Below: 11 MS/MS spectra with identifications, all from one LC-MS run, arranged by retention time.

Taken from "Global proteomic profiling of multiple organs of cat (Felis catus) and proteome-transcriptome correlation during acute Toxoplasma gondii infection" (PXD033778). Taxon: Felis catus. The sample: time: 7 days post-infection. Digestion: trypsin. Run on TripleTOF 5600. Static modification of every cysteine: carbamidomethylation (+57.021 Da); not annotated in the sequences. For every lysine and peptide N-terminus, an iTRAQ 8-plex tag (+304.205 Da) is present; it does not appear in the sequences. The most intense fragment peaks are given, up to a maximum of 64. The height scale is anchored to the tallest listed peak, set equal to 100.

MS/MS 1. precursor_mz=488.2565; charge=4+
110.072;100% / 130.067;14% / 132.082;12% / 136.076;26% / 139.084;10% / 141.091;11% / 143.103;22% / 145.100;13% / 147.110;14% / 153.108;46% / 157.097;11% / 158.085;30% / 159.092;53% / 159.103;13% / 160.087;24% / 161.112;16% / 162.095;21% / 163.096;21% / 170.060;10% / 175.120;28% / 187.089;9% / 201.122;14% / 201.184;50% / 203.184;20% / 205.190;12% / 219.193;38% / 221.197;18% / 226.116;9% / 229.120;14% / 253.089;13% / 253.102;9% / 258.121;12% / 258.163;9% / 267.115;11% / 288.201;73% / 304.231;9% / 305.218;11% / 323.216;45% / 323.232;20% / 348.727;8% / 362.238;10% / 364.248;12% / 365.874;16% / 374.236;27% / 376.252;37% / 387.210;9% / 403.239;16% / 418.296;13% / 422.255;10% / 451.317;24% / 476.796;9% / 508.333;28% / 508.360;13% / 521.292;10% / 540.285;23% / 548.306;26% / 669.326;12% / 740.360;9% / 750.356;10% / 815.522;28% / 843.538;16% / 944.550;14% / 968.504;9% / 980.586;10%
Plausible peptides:
  ASNGDAWVEAHGK (confidence 0.90)
Interpreted peaks: 110.072 immonium H | 159.092 immonium W | 376.252 b1 | 451.317 y1 | 508.333 y2 | 750.356 b12^2 | 944.550 y6

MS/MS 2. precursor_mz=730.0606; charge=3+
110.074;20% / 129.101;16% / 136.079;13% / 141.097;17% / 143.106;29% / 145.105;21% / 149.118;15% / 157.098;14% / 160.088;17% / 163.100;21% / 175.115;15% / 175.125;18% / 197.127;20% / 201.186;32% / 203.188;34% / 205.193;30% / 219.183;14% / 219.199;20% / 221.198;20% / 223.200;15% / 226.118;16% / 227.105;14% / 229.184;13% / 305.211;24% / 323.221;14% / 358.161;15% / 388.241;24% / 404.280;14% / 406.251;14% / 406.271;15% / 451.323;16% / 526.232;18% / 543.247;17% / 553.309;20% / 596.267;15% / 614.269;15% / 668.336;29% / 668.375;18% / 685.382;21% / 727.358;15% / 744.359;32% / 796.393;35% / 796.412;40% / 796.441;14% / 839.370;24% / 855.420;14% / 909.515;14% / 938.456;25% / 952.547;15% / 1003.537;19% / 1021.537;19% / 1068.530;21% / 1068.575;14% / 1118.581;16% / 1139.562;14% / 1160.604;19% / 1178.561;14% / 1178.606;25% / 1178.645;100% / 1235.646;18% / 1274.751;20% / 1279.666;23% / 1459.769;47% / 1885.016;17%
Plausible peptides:
  TFDQLTPEESKER (confidence 0.90)
Interpreted peaks: 796.412 b4 | 909.515 b5 | 952.547 y5 | 1160.604 y7-18 | 1178.645 y7 | 1279.666 y8 | 1885.016 b11

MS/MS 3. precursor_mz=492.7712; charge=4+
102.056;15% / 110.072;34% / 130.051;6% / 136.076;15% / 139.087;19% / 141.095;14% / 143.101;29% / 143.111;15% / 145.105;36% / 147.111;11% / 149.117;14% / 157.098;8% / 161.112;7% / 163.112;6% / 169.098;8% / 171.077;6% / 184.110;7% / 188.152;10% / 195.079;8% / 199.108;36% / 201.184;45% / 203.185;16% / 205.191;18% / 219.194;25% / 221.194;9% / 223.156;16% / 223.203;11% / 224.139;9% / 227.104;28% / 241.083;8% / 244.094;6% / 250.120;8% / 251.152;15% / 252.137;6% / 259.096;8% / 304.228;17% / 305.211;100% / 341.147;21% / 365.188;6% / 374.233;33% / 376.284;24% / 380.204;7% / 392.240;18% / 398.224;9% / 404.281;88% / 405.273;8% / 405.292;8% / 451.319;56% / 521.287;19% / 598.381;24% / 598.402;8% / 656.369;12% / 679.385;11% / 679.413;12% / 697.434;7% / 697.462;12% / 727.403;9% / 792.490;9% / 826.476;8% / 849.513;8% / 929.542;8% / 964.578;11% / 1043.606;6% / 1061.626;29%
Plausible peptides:
  SEEEFIHINNK (confidence 0.90)
Interpreted peaks: 102.056 immonium E | 110.072 immonium H | 305.211 whole tag | 392.240 b1 | 451.319 y1 | 521.287 b2 | 679.413 y3 | 792.490 y4 | 929.542 y5

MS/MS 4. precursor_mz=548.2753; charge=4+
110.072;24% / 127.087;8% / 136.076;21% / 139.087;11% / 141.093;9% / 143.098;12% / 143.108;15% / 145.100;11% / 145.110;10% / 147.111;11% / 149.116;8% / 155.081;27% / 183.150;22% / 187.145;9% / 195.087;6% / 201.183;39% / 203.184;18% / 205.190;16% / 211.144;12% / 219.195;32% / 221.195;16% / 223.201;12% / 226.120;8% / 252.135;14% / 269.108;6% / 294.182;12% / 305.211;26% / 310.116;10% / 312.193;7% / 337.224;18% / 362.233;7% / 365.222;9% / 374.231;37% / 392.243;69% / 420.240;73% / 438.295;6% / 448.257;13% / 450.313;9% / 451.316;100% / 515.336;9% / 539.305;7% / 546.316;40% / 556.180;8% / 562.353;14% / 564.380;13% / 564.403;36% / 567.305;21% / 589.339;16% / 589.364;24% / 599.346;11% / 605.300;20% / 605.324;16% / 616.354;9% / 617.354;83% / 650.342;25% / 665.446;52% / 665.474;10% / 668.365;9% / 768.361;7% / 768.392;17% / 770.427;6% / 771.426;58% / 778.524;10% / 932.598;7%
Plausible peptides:
  DFTVSAMHGDMDQK (confidence 0.90)
Interpreted peaks: 110.072 immonium H | 305.211 whole tag | 310.116 internal HGD | 392.243 a1 | 420.240 b1 | 451.316 y1 | 539.305 a2 | 562.353 y2-17 | 567.305 b2 | 650.342 b3-18 | 668.365 b3

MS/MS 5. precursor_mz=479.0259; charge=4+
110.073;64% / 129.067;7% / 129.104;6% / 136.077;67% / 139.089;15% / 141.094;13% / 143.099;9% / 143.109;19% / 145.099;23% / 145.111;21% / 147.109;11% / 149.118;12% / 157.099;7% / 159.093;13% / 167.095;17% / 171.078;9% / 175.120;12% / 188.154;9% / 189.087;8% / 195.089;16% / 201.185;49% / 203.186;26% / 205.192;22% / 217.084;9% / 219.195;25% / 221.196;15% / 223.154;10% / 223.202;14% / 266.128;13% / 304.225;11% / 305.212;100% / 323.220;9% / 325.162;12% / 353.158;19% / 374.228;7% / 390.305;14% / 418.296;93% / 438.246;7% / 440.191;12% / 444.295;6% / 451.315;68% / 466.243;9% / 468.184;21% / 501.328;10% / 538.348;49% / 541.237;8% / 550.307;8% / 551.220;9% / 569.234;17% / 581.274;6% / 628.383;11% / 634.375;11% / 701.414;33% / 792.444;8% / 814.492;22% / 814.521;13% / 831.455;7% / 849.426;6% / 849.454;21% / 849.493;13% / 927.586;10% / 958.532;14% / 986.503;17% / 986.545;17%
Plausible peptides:
  ITDSAGHILYSK (confidence 0.99)
Interpreted peaks: 110.073 immonium H | 129.067 internal AG | 136.077 immonium Y | 189.087 internal TD-28 | 195.089 internal GH | 217.084 internal TD | 305.212 whole tag | 353.158 internal SAGH | 390.305 a1 | 418.296 b1 | 451.315 y1 | 501.328 b2-18 | 538.348 y2 | 550.307 b8^2 | 634.375 b3 | 701.414 y3 | 792.444 b5 | 814.492 y4 | 831.455 b6-18 | 849.454 b6 | 927.586 y5 | 986.503 b7

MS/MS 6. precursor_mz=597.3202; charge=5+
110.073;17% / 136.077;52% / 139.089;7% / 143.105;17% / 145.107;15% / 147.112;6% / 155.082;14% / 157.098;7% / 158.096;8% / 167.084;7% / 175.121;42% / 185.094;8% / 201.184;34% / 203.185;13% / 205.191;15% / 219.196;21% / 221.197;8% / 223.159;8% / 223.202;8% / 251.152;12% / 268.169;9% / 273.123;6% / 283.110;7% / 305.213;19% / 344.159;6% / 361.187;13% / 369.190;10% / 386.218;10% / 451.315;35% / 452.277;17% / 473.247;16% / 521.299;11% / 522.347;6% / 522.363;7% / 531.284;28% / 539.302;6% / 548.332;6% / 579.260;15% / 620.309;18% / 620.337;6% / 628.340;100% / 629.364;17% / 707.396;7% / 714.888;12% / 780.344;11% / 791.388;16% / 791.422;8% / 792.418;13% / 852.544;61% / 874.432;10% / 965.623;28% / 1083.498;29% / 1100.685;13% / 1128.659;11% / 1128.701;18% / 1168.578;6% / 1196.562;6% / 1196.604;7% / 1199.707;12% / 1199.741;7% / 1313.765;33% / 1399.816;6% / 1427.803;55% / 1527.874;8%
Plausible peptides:
  KDLYANNVMSGGTTMYPGIADR (confidence 0.90)
Interpreted peaks: 136.077 immonium Y | 155.082 internal PG | 175.121 y1 | 273.123 y2-17 | 305.213 whole tag | 344.159 y3-17 | 361.187 y3 | 531.284 y5 | 628.340 y6 | 852.544 b2 | 965.623 b3 | 1128.701 b4 | 1199.741 b5 | 1313.765 b6 | 1399.816 a7 | 1427.803 b7

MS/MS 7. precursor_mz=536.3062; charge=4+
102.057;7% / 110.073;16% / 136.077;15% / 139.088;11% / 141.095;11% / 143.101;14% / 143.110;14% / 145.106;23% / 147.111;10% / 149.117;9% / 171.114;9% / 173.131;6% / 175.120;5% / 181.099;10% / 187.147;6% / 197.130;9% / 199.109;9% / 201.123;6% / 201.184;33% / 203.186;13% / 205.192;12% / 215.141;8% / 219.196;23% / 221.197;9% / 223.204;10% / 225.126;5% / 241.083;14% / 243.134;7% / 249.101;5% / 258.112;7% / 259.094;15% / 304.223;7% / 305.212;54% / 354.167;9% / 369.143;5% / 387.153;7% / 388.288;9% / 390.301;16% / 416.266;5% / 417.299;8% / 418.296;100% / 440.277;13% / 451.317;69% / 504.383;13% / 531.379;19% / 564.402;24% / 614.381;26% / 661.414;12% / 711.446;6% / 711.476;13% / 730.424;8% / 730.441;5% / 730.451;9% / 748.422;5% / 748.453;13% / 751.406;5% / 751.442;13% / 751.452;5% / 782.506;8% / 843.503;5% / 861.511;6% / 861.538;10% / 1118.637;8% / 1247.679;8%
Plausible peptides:
  IIPTLEEYQHYK (confidence 0.90)
Interpreted peaks: 110.073 immonium H | 136.077 immonium Y | 305.212 whole tag | 390.301 a1 | 418.296 b1 | 451.317 y1 | 531.379 b2 | 614.381 y2 | 711.476 b4-18 | 751.442 y3

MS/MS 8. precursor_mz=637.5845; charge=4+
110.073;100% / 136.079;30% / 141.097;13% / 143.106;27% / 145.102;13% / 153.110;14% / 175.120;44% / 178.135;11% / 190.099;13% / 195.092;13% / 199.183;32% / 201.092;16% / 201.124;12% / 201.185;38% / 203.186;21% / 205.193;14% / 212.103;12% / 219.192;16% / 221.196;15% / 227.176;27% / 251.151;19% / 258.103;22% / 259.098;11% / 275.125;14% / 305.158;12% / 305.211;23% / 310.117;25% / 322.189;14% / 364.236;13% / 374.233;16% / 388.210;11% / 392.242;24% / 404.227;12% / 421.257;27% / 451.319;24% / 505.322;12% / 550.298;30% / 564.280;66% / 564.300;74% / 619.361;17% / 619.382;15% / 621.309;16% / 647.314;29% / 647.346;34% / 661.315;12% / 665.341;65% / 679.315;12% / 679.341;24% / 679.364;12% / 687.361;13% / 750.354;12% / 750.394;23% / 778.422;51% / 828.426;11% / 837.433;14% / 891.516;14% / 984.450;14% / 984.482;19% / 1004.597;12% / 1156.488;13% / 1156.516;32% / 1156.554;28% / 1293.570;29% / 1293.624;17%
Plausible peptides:
  SGDTLLLLHHGDFSAEEVFR (confidence 0.99)
Interpreted peaks: 110.073 immonium H | 175.120 y1 | 305.158 y2-17 | 305.211 whole tag | 310.117 internal HGD | 322.189 y2 | 364.236 internal LLH | 388.210 internal LHH | 392.242 b1 | 404.227 y3-17 | 421.257 y3 | 550.298 y4 | 564.300 b3 | 665.341 b4 | 679.341 y5 | 778.422 b5 | 891.516 b6 | 984.482 y8 | 1004.597 b7 | 1156.516 y10 | 1293.570 y11

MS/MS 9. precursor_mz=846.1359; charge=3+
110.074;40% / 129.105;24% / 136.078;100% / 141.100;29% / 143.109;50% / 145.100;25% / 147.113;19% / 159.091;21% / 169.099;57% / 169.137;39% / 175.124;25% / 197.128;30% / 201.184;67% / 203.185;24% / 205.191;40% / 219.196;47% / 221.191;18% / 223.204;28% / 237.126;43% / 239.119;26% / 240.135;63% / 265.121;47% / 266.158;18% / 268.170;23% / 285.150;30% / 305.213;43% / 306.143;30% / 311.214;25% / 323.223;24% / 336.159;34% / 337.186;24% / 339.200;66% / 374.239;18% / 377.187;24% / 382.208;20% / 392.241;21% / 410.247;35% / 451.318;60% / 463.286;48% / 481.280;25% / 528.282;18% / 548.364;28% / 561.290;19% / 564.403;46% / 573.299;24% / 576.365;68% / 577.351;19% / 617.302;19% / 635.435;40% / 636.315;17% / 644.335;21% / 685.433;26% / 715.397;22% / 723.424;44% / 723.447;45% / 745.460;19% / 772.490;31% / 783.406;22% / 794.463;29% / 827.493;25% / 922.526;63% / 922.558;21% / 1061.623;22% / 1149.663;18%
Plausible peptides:
  SALFAQINQGESITHALK (confidence 0.90)
Interpreted peaks: 110.074 immonium H | 305.213 whole tag | 392.241 b1 | 451.318 y1 | 463.286 b2 | 548.364 a3 | 564.403 y2 | 576.365 b3 | 635.435 y3 | 723.424 b4 | 772.490 y4 | 794.463 b5 | 922.526 b6 | 1149.663 b8

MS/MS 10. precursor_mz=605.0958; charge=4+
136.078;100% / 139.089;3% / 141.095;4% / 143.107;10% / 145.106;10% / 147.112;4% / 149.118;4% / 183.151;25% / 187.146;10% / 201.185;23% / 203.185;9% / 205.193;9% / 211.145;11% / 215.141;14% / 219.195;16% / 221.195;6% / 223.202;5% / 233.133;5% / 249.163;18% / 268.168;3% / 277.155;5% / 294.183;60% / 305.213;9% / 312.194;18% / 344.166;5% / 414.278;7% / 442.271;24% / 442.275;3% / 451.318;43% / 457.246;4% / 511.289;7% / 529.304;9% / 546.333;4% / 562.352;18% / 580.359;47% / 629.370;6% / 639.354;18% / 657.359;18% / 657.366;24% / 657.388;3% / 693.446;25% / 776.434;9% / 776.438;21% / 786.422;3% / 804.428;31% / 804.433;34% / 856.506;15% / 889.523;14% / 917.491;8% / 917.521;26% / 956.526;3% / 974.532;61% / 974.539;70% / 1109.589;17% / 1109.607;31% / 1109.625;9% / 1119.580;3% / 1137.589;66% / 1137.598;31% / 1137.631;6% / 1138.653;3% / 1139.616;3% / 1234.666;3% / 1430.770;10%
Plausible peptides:
  HSQFIGYPITLYLEK (confidence 0.99)
Interpreted peaks: 136.078 immonium Y | 183.151 internal PI-28 | 211.145 internal PI | 215.141 internal IT | 277.155 internal LY | 294.183 internal PIT-18 | 305.213 whole tag | 312.194 internal PIT | 414.278 a1 | 442.271 b1 | 451.318 y1 | 511.289 b2-18 | 529.304 b2 | 562.352 y2-18 | 580.359 y2 | 629.370 a3 | 639.354 b3-18 | 657.359 b3 | 693.446 y3 | 776.434 a4 | 786.422 b4-18 | 804.433 b4 | 856.506 y4 | 889.523 a5 | 917.521 b5 | 956.526 b6-18 | 974.539 b6 | 1109.607 a7 | 1119.580 b7-18 | 1137.598 b7 | 1234.666 b8 | 1430.770 b10-18

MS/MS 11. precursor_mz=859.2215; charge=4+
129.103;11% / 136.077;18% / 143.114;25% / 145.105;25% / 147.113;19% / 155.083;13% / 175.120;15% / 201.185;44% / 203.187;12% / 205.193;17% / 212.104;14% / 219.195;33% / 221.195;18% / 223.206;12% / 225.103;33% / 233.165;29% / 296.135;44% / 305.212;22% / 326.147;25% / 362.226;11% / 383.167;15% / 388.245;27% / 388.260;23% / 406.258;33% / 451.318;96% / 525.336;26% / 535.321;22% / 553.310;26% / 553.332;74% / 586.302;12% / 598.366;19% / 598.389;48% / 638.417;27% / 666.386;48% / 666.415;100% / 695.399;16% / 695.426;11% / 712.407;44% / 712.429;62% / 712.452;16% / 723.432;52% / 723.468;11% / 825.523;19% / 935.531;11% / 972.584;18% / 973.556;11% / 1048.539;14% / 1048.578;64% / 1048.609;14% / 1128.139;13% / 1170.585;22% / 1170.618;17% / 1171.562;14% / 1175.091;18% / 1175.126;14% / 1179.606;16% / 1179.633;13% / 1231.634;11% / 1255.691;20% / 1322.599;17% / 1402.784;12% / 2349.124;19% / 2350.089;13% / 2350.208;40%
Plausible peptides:
  TFIGPGGNMPGYLRPETAQGIFLNFK (confidence 0.90)
Interpreted peaks: 136.077 immonium Y | 155.083 internal GP | 212.104 internal GPG | 305.212 whole tag | 326.147 internal PGGN | 406.258 b1 | 451.318 y1 | 525.336 a2 | 535.321 b2-18 | 553.332 b2 | 598.389 y2 | 638.417 a3 | 666.415 b3 | 695.399 y3-17 | 712.429 y3 | 723.432 b4 | 825.523 y4 | 972.584 y5 | 1048.578 b8 | 1128.139 y17^2 | 1175.091 b20^2 | 1179.606 b9 | 1231.634 b21^2